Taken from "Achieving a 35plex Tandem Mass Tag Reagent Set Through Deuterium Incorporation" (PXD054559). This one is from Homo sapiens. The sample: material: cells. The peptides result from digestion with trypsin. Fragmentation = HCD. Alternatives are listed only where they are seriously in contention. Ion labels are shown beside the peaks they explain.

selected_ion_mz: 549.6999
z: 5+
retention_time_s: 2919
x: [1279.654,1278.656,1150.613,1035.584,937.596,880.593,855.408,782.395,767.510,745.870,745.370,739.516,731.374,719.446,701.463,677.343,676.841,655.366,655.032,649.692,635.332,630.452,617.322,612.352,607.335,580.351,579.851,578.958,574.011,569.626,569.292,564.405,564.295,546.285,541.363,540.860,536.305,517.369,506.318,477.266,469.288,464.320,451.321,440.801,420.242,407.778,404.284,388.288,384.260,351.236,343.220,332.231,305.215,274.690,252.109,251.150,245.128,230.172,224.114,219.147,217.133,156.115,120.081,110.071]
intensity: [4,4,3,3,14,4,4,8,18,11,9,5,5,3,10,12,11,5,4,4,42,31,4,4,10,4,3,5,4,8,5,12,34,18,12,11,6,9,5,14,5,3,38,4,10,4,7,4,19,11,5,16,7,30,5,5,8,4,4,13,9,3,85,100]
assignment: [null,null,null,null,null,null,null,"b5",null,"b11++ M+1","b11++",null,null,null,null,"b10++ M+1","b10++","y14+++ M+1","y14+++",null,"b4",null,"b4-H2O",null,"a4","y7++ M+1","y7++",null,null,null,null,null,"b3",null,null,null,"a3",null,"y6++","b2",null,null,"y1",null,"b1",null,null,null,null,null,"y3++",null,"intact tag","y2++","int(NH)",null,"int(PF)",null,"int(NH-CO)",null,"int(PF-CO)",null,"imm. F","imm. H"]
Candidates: {"[TMTpro]-DGSAFEDGLRHPFIVNHPK[TMTpro]": "99%"}
Modified residues: a TMTpro tag on the N-terminus and a TMTpro tag on K19 | Calculated mass: 2743.4691 Da | Precursor error: -2.2 ppm | Bonds covered: 12 of 18 | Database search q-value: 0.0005 | Protein match: Double-stranded RNA-specific adenosine deaminase (ADAR, P55265) | Residues: 1087-1105 | Protein's organism: Homo sapiens | Observed mass: 2743.463 Da | Stretches of unproven order: E6-R10, I14-N16